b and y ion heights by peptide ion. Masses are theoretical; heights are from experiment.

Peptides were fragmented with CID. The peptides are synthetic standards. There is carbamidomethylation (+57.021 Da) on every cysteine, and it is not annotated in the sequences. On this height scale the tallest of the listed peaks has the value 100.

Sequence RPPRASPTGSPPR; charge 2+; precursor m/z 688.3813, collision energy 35
272.172 1 y2
369.224 4 y3
507.315 3 b4
513.278 3 y5
552.799 3 b11++
561.804 3 y11++
601.325 4 b12++
610.331 100 y12++
665.384 4 b6
711.378 3 y7
798.410 3 y8
869.448 4 y9
1122.601 1 y11
1219.654 4 y12

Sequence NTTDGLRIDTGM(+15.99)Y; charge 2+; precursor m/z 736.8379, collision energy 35
216.098 5 b2
317.146 1 b3
329.117 15 y2
379.693 1 b7++
386.138 15 y3
432.173 6 b4
487.186 28 y4
489.194 5 b5
521.255 6 y9++
544.273 2 b10++
578.769 6 y10++
602.213 42 y5
629.293 35 y11++
646.301 97 b12++
679.816 14 y12++
715.297 41 y6
758.379 49 b7
871.398 100 y7
984.482 11 y8
986.490 64 b9
1041.503 30 y9
1087.538 46 b10
1144.559 19 b11
1156.530 29 y10
1257.578 32 y11
1291.595 3 b12

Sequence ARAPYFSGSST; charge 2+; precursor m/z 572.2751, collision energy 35
207.098 22 y2
228.146 13 b2
280.153 5 b5++
294.130 6 y3
299.183 13 b3
351.151 5 y4
353.687 10 b6++
396.235 3 b4
397.203 6 b7++
425.714 48 b8++
438.183 54 y5
469.230 27 b9++
512.746 100 b10++
536.757 30 y10++
559.299 48 b5
585.251 30 y6
706.367 89 b6
748.315 13 y7
793.399 36 b7
845.368 24 y8
850.421 24 b8
916.405 21 y9
937.453 70 b9
1024.485 19 b10

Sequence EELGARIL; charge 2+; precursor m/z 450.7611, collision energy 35
132.102 5 y1
245.186 18 y2
259.092 10 b2
321.719 60 y6++
328.672 3 b6++
372.177 8 b3
385.214 8 b7++
401.287 100 y3
429.198 2 b4
472.324 19 y4
500.235 2 b5
529.346 63 y5
642.430 23 y6
656.336 2 b6
769.420 4 b7

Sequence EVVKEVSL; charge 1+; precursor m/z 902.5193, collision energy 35
328.187 2 b3
447.245 2 y4
456.282 19 b4
575.340 28 y5
585.324 31 b5
674.408 16 y6
684.393 100 b6
771.425 39 b7
773.477 4 y7

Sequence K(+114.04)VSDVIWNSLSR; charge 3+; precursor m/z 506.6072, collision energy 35
175.119 2 y1
215.126 1 b3++
262.151 16 y2
288.659 6 y5++
322.174 2 b5++
342.214 5 b2
375.235 24 y3
378.716 34 b6++
381.698 87 y6++
429.246 7 b3
438.240 16 y7++
462.267 42 y4
471.756 55 b7++
487.775 18 y8++
528.777 22 b8++
544.273 6 b4
545.288 2 y9++
572.293 21 b9++
576.310 60 y5
588.804 6 y10++
628.835 11 b10++
638.338 4 y11++
643.341 76 b5
672.351 5 b11++
756.425 100 b6
762.389 58 y6
875.473 1 y7
942.504 4 b7

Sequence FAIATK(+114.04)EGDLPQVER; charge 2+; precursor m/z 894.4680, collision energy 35
304.162 5 y2
332.197 2 b3
403.234 6 b4
504.282 1 b5
521.762 1 y9++
531.289 2 y4
628.341 100 y5
629.327 13 b11++
642.831 4 y10++
693.355 11 y11++
728.873 23 y12++
741.425 43 y6
742.891 7 b13++
746.420 12 b6
785.415 16 y13++
820.934 3 y14++
856.452 10 y7
875.462 12 b7
913.474 33 y8
932.484 3 b8
1042.516 32 y9
1047.510 21 b9
1160.595 44 b10
1257.647 1 b11
1284.654 12 y10
1385.706 16 y11
1456.739 5 y12
1484.774 7 b13
1613.817 7 b14

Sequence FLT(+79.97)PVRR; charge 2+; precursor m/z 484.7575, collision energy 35
175.119 20 y1
261.160 13 b2
264.174 44 y4++
331.220 10 y2
354.681 71 y5++
397.702 2 b6++
411.223 22 y6++
430.288 3 y3
442.174 83 b3
527.341 100 y4
539.227 2 b4
638.295 2 b5
708.355 26 y5
794.396 15 b6
821.439 15 y6

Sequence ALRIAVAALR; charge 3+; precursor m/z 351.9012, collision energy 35
171.118 4 b3++
175.119 6 y1
180.124 4 y3++
185.128 9 b2
215.642 38 y4++
227.660 4 b4++
263.179 18 b5++
265.176 28 y5++
288.203 28 y2
300.695 3 y6++
312.713 78 b6++
341.230 7 b3
359.240 49 y3
383.750 18 b8++
430.277 100 y4
435.288 24 y8++
440.292 6 b9++
454.314 4 b4
491.830 1 y9++
525.351 31 b5
529.346 15 y5
624.419 26 b6
695.456 3 b7

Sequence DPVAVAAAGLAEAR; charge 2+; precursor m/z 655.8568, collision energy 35
246.156 11 y2
312.155 9 b3
375.199 27 y3
379.711 2 y8++
383.193 23 b4
415.230 3 y9++
446.236 32 y4
464.764 3 y10++
482.261 41 b5
500.283 3 y11++
549.817 9 y12++
553.298 42 b6
559.320 24 y5
598.343 18 y13++
616.341 100 y6
624.335 65 b7
687.378 42 y7
695.372 86 b8
752.394 26 b9
758.416 45 y8
829.453 58 y9
865.478 30 b10
928.521 29 y10
936.515 35 b11
999.558 15 y11
1065.557 12 b12
1098.627 2 y12
1136.595 3 b13

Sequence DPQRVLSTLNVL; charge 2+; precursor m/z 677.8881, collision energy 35
231.170 2 y2
345.213 4 y3
458.297 5 y4
497.247 5 b4
505.785 6 b9++
559.345 4 y5
562.807 38 b10++
571.848 2 y10++
596.315 7 b5
612.341 100 b11++
620.375 4 y11++
646.377 18 y6
709.399 40 b6
759.461 3 y7
796.431 10 b7
858.529 1 y8
897.479 13 b8
1010.563 21 b9
1124.606 10 b10